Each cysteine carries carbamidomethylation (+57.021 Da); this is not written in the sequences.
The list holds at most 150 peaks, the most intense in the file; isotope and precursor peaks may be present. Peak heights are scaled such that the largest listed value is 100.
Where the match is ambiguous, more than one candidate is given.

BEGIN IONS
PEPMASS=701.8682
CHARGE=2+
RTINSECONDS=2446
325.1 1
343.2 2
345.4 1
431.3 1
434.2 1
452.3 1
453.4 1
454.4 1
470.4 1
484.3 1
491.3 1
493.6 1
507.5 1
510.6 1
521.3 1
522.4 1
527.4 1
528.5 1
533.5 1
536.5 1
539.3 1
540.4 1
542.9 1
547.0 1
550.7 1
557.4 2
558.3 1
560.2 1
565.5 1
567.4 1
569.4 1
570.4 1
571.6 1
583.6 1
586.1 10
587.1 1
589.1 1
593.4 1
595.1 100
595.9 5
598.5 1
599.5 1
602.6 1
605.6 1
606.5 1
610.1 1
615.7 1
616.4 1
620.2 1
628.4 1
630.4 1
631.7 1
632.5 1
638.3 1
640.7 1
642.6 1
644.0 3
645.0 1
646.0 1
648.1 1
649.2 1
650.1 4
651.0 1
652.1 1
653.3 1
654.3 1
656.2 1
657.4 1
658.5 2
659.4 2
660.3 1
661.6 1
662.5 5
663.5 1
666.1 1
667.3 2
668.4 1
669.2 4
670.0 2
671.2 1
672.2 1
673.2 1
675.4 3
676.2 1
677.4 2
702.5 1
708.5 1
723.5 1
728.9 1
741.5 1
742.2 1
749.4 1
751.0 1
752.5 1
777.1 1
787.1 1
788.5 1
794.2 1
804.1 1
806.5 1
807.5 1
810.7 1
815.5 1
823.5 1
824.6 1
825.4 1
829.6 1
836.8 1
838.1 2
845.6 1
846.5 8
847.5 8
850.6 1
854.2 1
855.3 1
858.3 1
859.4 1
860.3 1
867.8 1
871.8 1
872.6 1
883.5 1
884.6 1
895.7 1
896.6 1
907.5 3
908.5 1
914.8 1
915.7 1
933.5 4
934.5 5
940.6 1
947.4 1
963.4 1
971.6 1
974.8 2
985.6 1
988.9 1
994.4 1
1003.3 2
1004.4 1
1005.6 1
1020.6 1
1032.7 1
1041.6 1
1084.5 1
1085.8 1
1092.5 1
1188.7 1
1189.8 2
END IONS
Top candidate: TLPSASPSPGYLGR [very high]
PTMs: none
Formula: C62H99N17O20
Calculated mass: 1401.7252 Da
Precursor error: -2.4 ppm
Bond coverage: 4 of 13
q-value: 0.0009
Measured neutral mass: 1401.722 Da
Order not fixed by the main ion series: T1-L2, P3-A5, P7-S8, P9-R14
Annotated peaks: 662.5: y6, 846.5: y8 +PS, 933.5: y9 +S, 595.1: y12²⁺ +PSA, 586.1: y12-H2O²⁺, 663.5: y6 13C

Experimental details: Organisms in this study: Mus musculus and Rattus norvegicus. Experimental condition: material: brain membrane fraction; treatment: affinity purification with anti-CAC1A; method: Orbitrap Elite, CID top10. Peptides were produced with trypsin as the protease. Fragmentation method: CID. Low-resolution MS/MS; allow 0.5 m/z on fragment masses.